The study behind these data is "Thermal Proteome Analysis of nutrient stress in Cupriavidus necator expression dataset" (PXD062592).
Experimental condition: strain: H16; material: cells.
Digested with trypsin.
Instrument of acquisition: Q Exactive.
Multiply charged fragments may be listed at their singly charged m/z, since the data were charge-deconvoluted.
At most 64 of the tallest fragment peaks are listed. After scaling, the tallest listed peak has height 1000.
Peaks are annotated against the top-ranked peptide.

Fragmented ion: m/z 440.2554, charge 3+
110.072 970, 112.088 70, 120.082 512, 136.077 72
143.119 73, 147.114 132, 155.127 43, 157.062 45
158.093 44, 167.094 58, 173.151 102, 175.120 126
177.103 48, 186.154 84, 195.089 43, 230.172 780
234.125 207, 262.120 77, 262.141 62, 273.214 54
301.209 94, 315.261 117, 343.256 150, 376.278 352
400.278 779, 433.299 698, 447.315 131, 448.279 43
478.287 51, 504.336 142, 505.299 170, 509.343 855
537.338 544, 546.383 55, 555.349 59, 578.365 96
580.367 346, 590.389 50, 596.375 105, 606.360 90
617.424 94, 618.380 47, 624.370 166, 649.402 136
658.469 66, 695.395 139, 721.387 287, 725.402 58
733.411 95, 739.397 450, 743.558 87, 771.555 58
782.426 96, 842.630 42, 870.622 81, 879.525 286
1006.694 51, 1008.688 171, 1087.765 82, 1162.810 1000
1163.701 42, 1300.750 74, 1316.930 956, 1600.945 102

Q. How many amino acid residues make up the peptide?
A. Number of residues: 8.

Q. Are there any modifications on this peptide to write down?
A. Yes, the peptide is modified: a TMT 6/10/11-plex tag on the N-terminus and a TMT 6/10/11-plex tag on K8.

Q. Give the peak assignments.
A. [(376.278, "y1+ +K(+229.16)"), (433.299, "y2+ +G"), (580.367, "y3+ +F"), (695.395, "y4+ +D"), (782.426, "y5+ +S"), (343.256, "b1+ +(+229.16)-I"), (400.278, "b2+ +G"), (537.338, "b3+ +H"), (624.370, "b4+ +S"), (739.397, "b5+ +D"), (606.360, "b4-H2O+"), (721.387, "b5-H2O+"), (315.261, "a1+"), (509.343, "a3+"), (596.375, "a4+"), (167.094, "internal-GH-CO"), (195.089, "internal-GH"), (110.072, "immonium H"), (120.082, "immonium F"), (230.172, "whole tag")]

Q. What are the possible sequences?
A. (+229.16)-IGHSDFGK(+229.16) - 0.99